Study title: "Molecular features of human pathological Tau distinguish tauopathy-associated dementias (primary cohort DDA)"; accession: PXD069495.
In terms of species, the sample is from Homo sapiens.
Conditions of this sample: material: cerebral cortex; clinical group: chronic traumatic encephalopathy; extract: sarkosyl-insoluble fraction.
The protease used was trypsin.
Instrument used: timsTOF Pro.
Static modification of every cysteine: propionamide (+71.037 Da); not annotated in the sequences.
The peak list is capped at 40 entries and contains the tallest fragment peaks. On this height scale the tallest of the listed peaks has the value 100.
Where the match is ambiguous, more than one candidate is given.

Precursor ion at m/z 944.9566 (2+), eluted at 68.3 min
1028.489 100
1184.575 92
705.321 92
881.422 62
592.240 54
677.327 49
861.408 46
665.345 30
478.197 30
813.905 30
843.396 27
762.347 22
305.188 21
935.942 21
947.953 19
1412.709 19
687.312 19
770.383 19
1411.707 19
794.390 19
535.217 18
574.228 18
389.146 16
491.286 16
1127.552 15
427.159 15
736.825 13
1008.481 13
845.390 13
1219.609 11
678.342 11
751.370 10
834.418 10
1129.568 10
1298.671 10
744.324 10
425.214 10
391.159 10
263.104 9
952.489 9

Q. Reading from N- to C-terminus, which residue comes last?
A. K, that is, lysine.

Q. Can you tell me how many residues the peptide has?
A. Peptide length = 20 residues.

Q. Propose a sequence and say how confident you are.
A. DFSGAGGIGVFSESSSVASK (prob. 0.99)

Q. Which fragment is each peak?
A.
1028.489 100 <y10>
1184.575 92 <y12>
705.321 92 <b8>
881.422 62 <y9>
592.240 54 <b7>
677.327 49 <a8>
861.408 46 <b10>
665.345 30 <y7>
478.197 30 <b5>
813.905 30 <y18^2>
843.396 27 <b10-H2O>
762.347 22 <b9>
305.188 21 <n/a>
935.942 21 <prec-H2O^2>
947.953 19 <n/a>
1412.709 19 <y15 iso1>
687.312 19 <b8-H2O>
770.383 19 <y17^2>
1411.707 19 <y15>
794.390 19 <y8>
535.217 18 <b6>
574.228 18 <b7-H2O>
389.146 16 <b4-H2O>
491.286 16 <y5>
1127.552 15 <y11>
427.159 15 <n/a>
736.825 13 <n/a>
1008.481 13 <b11>
845.390 13 <n/a>
1219.609 11 <n/a>
678.342 11 <n/a>
751.370 10 <n/a>
834.418 10 <n/a>
1129.568 10 <n/a>
1298.671 10 <n/a>
744.324 10 <b9-H2O>
425.214 10 <n/a>
391.159 10 <n/a>
263.104 9 <b2>
952.489 9 <n/a>

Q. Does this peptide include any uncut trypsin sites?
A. It has none.